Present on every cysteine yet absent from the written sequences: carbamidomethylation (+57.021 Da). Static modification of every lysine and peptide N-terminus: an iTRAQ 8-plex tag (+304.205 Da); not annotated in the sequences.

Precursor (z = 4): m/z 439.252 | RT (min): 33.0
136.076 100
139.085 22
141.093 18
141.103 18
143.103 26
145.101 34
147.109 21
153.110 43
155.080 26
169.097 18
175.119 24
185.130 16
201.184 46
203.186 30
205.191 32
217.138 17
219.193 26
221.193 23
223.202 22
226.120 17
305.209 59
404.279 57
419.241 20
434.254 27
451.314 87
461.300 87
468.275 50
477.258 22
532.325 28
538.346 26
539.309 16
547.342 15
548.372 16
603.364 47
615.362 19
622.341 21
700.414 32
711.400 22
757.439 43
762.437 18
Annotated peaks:
y1: 451.31
y2: 548.37
b5: 762.44
Match: LGSAEALEMPK, probability 0.70 / YATALYSAASK, probability 0.15
Neutral mass: 1752.979 Da

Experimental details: Sample: Felis catus. Recorded for this sample: time: 7 days post-infection. Digestion enzyme: trypsin. Spectra were acquired on TripleTOF 5600.